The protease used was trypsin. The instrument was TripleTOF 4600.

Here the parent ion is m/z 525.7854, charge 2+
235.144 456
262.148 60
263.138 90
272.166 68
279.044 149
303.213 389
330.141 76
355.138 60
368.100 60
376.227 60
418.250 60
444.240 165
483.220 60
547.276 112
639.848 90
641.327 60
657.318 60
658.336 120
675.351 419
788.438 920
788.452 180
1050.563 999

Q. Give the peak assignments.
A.
a2: 235.14
b2: 263.14
y2: 303.21
b3: 376.23
y4: 547.28
y5-H2O: 657.32
y5: 675.35
y6: 788.44
prec: 1050.56

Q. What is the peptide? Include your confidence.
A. YVIQEDKR (firm)